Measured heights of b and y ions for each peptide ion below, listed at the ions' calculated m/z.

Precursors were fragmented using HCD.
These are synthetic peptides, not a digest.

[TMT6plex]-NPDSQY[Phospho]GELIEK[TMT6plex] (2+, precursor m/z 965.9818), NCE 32
m/z=344.213, int=100, ann=b1; m/z=376.276, int=46, ann=y1; m/z=441.266, int=5, ann=b2; m/z=459.279, int=2, ann=y6^2; m/z=505.318, int=31, ann=y2; m/z=556.293, int=58, ann=b3;
m/z=618.402, int=13, ann=y3; m/z=643.325, int=8, ann=b4; m/z=731.486, int=11, ann=y4; m/z=771.383, int=8, ann=b5; m/z=794.379, int=6, ann=y11^2; m/z=860.529, int=2, ann=y5;
m/z=1014.413, int=4, ann=b6; m/z=1160.580, int=6, ann=y7; m/z=1200.477, int=6, ann=b8; m/z=1313.561, int=4, ann=b9; m/z=1375.671, int=16, ann=y9; m/z=1426.645, int=4, ann=b10;
m/z=1555.688, int=4, ann=b11; m/z=1587.750, int=12, ann=y11

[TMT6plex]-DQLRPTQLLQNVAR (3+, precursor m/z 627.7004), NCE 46
m/z=175.119, int=100, ann=y1; m/z=246.156, int=13, ann=y2; m/z=345.197, int=63, ann=b1; m/z=371.724, int=10, ann=b4^2; m/z=459.267, int=14, ann=y4; m/z=470.774, int=8, ann=b6^2;
m/z=471.280, int=3, ann=y8^2; m/z=473.256, int=87, ann=b2; m/z=521.804, int=3, ann=y9^2; m/z=534.804, int=61, ann=b7^2; m/z=586.340, int=29, ann=b3; m/z=587.326, int=28, ann=y5;
m/z=591.346, int=47, ann=b8^2; m/z=647.888, int=27, ann=b9^2; m/z=648.381, int=17, ann=y11^2; m/z=700.410, int=36, ann=y6; m/z=704.923, int=2, ann=y12^2; m/z=711.917, int=18, ann=b10^2;
m/z=742.441, int=3, ann=b4; m/z=768.938, int=20, ann=b11^2; m/z=813.494, int=19, ann=y7; m/z=940.541, int=4, ann=b6; m/z=941.553, int=12, ann=y8; m/z=1042.600, int=10, ann=y9;
m/z=1068.600, int=5, ann=b7; m/z=1139.653, int=35, ann=y10; m/z=1181.684, int=4, ann=b8; m/z=1294.768, int=3, ann=b9; m/z=1295.754, int=2, ann=y11

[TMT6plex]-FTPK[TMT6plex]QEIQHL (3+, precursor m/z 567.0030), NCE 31
m/z=269.161, int=39, ann=y2; m/z=466.802, int=6, ann=b4^2; m/z=478.286, int=3, ann=b2; m/z=530.831, int=9, ann=b5^2; m/z=595.353, int=42, ann=b6^2; m/z=651.895, int=42, ann=b7^2;
m/z=715.924, int=100, ann=b8^2

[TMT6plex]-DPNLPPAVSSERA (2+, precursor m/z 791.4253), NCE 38
m/z=246.156, int=12, ann=y2; m/z=345.197, int=100, ann=b1; m/z=375.199, int=3, ann=y3; m/z=408.714, int=1, ann=y8^2; m/z=442.250, int=4, ann=b2; m/z=457.241, int=5, ann=y9^2;
m/z=462.231, int=3, ann=y4; m/z=549.263, int=5, ann=y5; m/z=556.293, int=39, ann=b3; m/z=648.331, int=3, ann=y6; m/z=669.377, int=31, ann=b4; m/z=719.368, int=1, ann=y7;
m/z=746.901, int=2, ann=b12^2; m/z=766.430, int=2, ann=b5; m/z=816.421, int=9, ann=y8; m/z=913.474, int=35, ann=y9; m/z=934.520, int=3, ann=b7; m/z=1026.558, int=4, ann=y10;
m/z=1033.588, int=2, ann=b8; m/z=1120.620, int=1, ann=b9; m/z=1140.601, int=2, ann=y11; m/z=1207.652, int=1, ann=b10; m/z=1237.654, int=40, ann=y12

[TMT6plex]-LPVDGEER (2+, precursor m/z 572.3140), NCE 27
m/z=175.119, int=31, ann=y1; m/z=304.162, int=94, ann=y2; m/z=343.254, int=100, ann=b1; m/z=401.190, int=2, ann=y7^2; m/z=490.226, int=85, ann=y4; m/z=539.375, int=5, ann=b3;
m/z=605.253, int=2, ann=y5; m/z=654.402, int=53, ann=b4; m/z=711.424, int=2, ann=b5; m/z=801.374, int=43, ann=y7; m/z=840.466, int=28, ann=b6; m/z=969.509, int=9, ann=b7

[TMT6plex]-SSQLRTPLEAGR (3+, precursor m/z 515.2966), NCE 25
m/z=175.119, int=17, ann=y1; m/z=232.140, int=1, ann=y2; m/z=303.178, int=52, ann=y3; m/z=317.202, int=2, ann=b1; m/z=321.682, int=16, ann=y6^2; m/z=372.206, int=4, ann=y7^2;
m/z=401.243, int=34, ann=b5^2; m/z=404.234, int=2, ann=b2; m/z=432.220, int=5, ann=y4; m/z=451.766, int=17, ann=b6^2; m/z=500.293, int=17, ann=b7^2; m/z=532.293, int=16, ann=b3;
m/z=545.304, int=2, ann=y5; m/z=556.835, int=9, ann=b8^2; m/z=614.344, int=4, ann=y11^2; m/z=621.356, int=100, ann=b9^2; m/z=642.357, int=34, ann=y6; m/z=645.377, int=7, ann=b4;
m/z=656.875, int=18, ann=b10^2; m/z=685.385, int=34, ann=b11^2; m/z=743.405, int=19, ann=y7

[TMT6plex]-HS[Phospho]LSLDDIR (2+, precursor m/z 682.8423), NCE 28
m/z=175.119, int=8, ann=y1; m/z=288.203, int=100, ann=y2; m/z=367.229, int=9, ann=b1; m/z=403.230, int=10, ann=y3; m/z=518.257, int=1, ann=y4; m/z=534.227, int=2, ann=b2;
m/z=539.244, int=3, ann=b7^2; m/z=631.341, int=1, ann=y5; m/z=718.373, int=4, ann=y6; m/z=831.457, int=7, ann=y7; m/z=962.455, int=2, ann=b6; m/z=1077.482, int=16, ann=b7

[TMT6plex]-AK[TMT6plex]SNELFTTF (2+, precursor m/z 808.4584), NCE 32
m/z=166.086, int=6, ann=y1; m/z=267.134, int=16, ann=y2; m/z=301.207, int=4, ann=b1; m/z=368.182, int=2, ann=y3; m/z=494.795, int=77, ann=b5^2; m/z=515.250, int=1, ann=y4;
m/z=551.337, int=95, ann=b6^2; m/z=624.871, int=100, ann=b7^2; m/z=675.395, int=68, ann=b8^2; m/z=725.919, int=22, ann=b9^2; m/z=745.497, int=1, ann=b3; m/z=859.540, int=6, ann=b4;
m/z=988.583, int=21, ann=b5; m/z=1101.667, int=21, ann=b6; m/z=1248.735, int=17, ann=b7; m/z=1315.710, int=2, ann=y9; m/z=1349.783, int=4, ann=b8

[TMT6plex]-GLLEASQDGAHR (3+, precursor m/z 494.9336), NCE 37
m/z=156.593, int=2, ann=y2^2; m/z=175.119, int=55, ann=y1; m/z=192.111, int=2, ann=y3^2; m/z=220.622, int=8, ann=y4^2; m/z=278.135, int=3, ann=y5^2; m/z=287.192, int=7, ann=b1;
m/z=312.178, int=9, ann=y2; m/z=383.215, int=6, ann=y3; m/z=385.681, int=4, ann=y7^2; m/z=400.276, int=47, ann=b2; m/z=440.236, int=49, ann=y4; m/z=513.360, int=62, ann=b3;
m/z=555.263, int=58, ann=y5; m/z=642.402, int=100, ann=b4; m/z=654.841, int=4, ann=b11^2; m/z=683.322, int=17, ann=y6; m/z=713.440, int=35, ann=b5; m/z=770.354, int=16, ann=y7;
m/z=800.472, int=7, ann=b6; m/z=841.391, int=6, ann=y8

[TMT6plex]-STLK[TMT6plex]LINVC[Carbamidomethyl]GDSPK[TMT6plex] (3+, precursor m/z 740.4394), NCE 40
m/z=237.168, int=3, ann=y2^2; m/z=317.202, int=27, ann=b1; m/z=376.276, int=52, ann=y1; m/z=418.250, int=22, ann=b2; m/z=444.800, int=83, ann=b4^2; m/z=473.328, int=100, ann=y2;
m/z=501.342, int=88, ann=b5^2; m/z=531.334, int=22, ann=b3; m/z=557.884, int=45, ann=b6^2; m/z=560.361, int=100, ann=y3; m/z=614.905, int=95, ann=b7^2; m/z=664.439, int=17, ann=b8^2;
m/z=675.387, int=11, ann=y4; m/z=732.409, int=29, ann=y5; m/z=744.455, int=5, ann=b9^2; m/z=772.965, int=3, ann=b10^2; m/z=830.479, int=26, ann=b11^2; m/z=844.992, int=4, ann=y11^2;
m/z=873.995, int=4, ann=b12^2; m/z=888.592, int=24, ann=b4; m/z=892.440, int=44, ann=y6; m/z=901.534, int=2, ann=y12^2; m/z=922.521, int=1, ann=b13^2; m/z=952.058, int=2, ann=y13^2;
m/z=991.508, int=17, ann=y7; m/z=1001.676, int=18, ann=b5; m/z=1105.551, int=26, ann=y8; m/z=1114.760, int=8, ann=b6; m/z=1218.635, int=10, ann=y9; m/z=1228.803, int=13, ann=b7;
m/z=1327.871, int=4, ann=b8; m/z=1331.719, int=7, ann=y10; m/z=1659.950, int=4, ann=b11; m/z=1746.982, int=2, ann=b12

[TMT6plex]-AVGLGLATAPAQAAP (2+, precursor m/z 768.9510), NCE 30
m/z=116.071, int=13, ann=y1; m/z=187.108, int=10, ann=y2; m/z=301.207, int=2, ann=b1; m/z=386.203, int=3, ann=y4; m/z=400.276, int=5, ann=b2; m/z=457.297, int=6, ann=b3;
m/z=554.293, int=5, ann=y6; m/z=570.381, int=8, ann=b4; m/z=627.403, int=10, ann=b5; m/z=740.487, int=22, ann=b6; m/z=811.524, int=28, ann=b7; m/z=912.572, int=34, ann=b8;
m/z=983.609, int=100, ann=b9; m/z=1151.699, int=7, ann=b11; m/z=1279.757, int=2, ann=b12; m/z=1350.794, int=4, ann=b13; m/z=1421.831, int=2, ann=b14

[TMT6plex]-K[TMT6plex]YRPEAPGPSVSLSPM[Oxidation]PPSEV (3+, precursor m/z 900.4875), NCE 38
m/z=247.129, int=2, ann=y2; m/z=334.161, int=3, ann=y3; m/z=431.214, int=23, ann=y4; m/z=528.266, int=100, ann=y5; m/z=566.848, int=7, ann=b5^2; m/z=587.428, int=4, ann=b1;
m/z=602.366, int=4, ann=b6^2; m/z=679.403, int=4, ann=b8^2; m/z=727.930, int=1, ann=b9^2; m/z=771.446, int=12, ann=b10^2; m/z=820.980, int=12, ann=b11^2; m/z=864.496, int=31, ann=b12^2;
m/z=906.593, int=3, ann=b3; m/z=921.038, int=15, ann=b13^2; m/z=964.554, int=25, ann=b14^2; m/z=1013.080, int=5, ann=b15^2; m/z=1086.598, int=3, ann=b16^2; m/z=1132.688, int=3, ann=b5;
m/z=1203.725, int=2, ann=b6

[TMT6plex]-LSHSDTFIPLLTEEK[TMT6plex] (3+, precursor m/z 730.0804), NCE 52
m/z=284.176, int=62, ann=b3^2; m/z=327.692, int=37, ann=b4^2; m/z=343.254, int=45, ann=b1; m/z=376.276, int=35, ann=y1; m/z=385.206, int=100, ann=b5^2; m/z=430.286, int=87, ann=b2;
m/z=435.730, int=15, ann=b6^2; m/z=505.318, int=21, ann=y2; m/z=509.264, int=1, ann=b7^2; m/z=567.345, int=22, ann=b3; m/z=634.361, int=10, ann=y3; m/z=654.377, int=5, ann=b4;
m/z=735.409, int=11, ann=y4; m/z=769.404, int=27, ann=b5; m/z=842.461, int=3, ann=b13^2; m/z=848.493, int=4, ann=y5; m/z=870.452, int=4, ann=b6; m/z=1017.520, int=2, ann=b7;
m/z=1058.630, int=1, ann=y7

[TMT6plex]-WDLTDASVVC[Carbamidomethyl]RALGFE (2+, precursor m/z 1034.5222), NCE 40
m/z=148.060, int=3, ann=y1; m/z=295.129, int=6, ann=y2; m/z=416.250, int=23, ann=b1; m/z=531.276, int=100, ann=b2; m/z=536.271, int=2, ann=y5; m/z=569.290, int=3, ann=y10^2;
m/z=644.361, int=15, ann=b3; m/z=692.373, int=8, ann=y6; m/z=745.408, int=11, ann=b4; m/z=766.890, int=8, ann=b11^2; m/z=802.409, int=2, ann=b12^2; m/z=852.403, int=5, ann=y7;
m/z=860.435, int=40, ann=b5; m/z=931.472, int=12, ann=b6; m/z=951.472, int=6, ann=y8; m/z=960.996, int=2, ann=b15^2; m/z=1018.504, int=21, ann=b7; m/z=1050.540, int=3, ann=y9;
m/z=1117.573, int=11, ann=b8; m/z=1137.572, int=5, ann=y10; m/z=1208.609, int=36, ann=y11; m/z=1216.641, int=8, ann=b9; m/z=1323.636, int=5, ann=y12; m/z=1424.684, int=4, ann=y13;
m/z=1537.768, int=10, ann=y14; m/z=1652.795, int=3, ann=y15